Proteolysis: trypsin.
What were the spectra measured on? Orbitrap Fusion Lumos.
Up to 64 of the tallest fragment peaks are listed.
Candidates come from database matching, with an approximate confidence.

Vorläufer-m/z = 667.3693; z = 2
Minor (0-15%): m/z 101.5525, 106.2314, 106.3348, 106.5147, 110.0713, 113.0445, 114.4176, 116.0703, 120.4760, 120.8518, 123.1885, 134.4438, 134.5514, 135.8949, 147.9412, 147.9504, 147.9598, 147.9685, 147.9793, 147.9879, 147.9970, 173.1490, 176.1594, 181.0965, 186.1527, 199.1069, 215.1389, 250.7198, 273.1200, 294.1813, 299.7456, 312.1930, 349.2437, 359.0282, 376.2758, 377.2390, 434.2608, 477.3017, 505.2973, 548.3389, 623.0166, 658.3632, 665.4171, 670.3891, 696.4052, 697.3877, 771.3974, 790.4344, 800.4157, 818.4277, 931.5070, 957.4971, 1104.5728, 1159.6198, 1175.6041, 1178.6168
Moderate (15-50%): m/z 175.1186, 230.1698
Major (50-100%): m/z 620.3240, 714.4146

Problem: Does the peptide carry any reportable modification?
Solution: Yes, it bears a TMT 6/10/11-plex tag on the N-terminus.

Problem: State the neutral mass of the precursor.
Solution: The m/z less the proton mass (1.00728), all multiplied by 2, is 1332.724 Da.

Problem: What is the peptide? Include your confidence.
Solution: [TMT6plex]-FGADPTLLDR
P(correct): 99%
Alternatives: nothing close

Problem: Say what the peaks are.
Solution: 175.1186 is y1 | 714.4146 is y6 | 957.4971 is y9 | 377.2390 is b1 | 434.2608 is b2 | 505.2973 is b3 | 620.3240 is b4 | 818.4277 is b6 | 931.5070 is b7 | 1159.6198 is b9 | 273.1200 is y2-NH3 | 696.4052 is y6-H2O | 697.3877 is y6-NH3 | 800.4157 is b6-H2O | 349.2437 is a1 | 477.3017 is a3 | 790.4344 is a6 | 658.3632 is p-H2O^2+ | 181.0965 is int PT-H2O | 199.1069 is int PT | 215.1389 is int TL | 294.1813 is int PTL-H2O | 312.1930 is int PTL | 230.1698 is intact tag